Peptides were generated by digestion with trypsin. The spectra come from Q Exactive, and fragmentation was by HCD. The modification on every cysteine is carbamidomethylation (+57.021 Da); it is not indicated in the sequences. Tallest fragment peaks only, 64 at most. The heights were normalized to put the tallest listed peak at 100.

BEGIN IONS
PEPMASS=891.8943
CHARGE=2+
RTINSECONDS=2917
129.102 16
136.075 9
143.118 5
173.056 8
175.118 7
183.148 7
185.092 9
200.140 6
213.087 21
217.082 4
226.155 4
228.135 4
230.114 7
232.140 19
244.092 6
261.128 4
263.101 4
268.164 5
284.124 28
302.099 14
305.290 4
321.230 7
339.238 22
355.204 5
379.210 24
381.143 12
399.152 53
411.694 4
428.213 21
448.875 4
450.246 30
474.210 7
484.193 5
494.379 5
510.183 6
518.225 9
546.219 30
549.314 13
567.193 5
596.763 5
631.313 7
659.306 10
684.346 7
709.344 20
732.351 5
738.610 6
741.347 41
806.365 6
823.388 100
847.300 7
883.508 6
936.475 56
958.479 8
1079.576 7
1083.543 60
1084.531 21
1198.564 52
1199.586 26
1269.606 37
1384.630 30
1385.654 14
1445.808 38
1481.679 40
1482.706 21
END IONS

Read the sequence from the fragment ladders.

The precursor appears at m/z 891.8943 with charge 2+; its neutral mass is 1781.774 Da.

The y series goes from the C-terminus, and its starting value is water plus a proton (19.018):
y1 175.118: +156.100 = R
y2 232.140: +57.022 = G
y3 379.210: +147.070 = F
y4 450.246: +71.036 = A
y5 549.314: +99.068 = V
y6 709.344: +160.030 = C(+57.02)
y7 823.388: +114.044 = N
y8 936.475: +113.087 = L/I
y9 1083.543: +147.068 = F
y10 1198.564: +115.021 = D
y11 1269.606: +71.042 = A
y12 1384.630: +115.024 = D
y13 1481.679: +97.049 = P
Remaining mass between the last y ion and MH+: 301.10 = maybe D + W; order not shown

b ladder as read from the N-terminus, with a proton (1.007) as the base:
b2 173.056: +172.049 = maybe D + G; order not shown
b3 302.099: +129.043 = E
b4 399.152: +97.053 = P
b ion 847.300: +448.148 = residues not identified by this step

So far the sequence reads (172.049 Da)EPDADFLNCVAFGR, with masses in place of the unread parts. Any L could be I.

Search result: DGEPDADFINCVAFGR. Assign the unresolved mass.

DG weighs 172.048, for the gap of 172.049.
The whole peptide comes to 1781.768 Da, against 1781.774 measured.

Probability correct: 99%
Annotated peaks:
mz,ion
173.06,b2
175.12,y1
185.09,internal PD-CO
200.14,internal IN-CO
213.09,internal PD
228.14,internal IN
232.14,y2
263.10,internal DF
284.12,internal GEP
302.10,b3
379.21,y3
381.14,b4-H2O
399.15,b4
450.25,y4
546.22,internal PDADF
549.31,y5
659.31,internal PDADFI
709.34,y6
741.35,y13++
806.37,y7-NH3
823.39,y7
847.30,b8
936.48,y8
1083.54,y9
1198.56,y10
1269.61,y11
1384.63,y12
1481.68,y13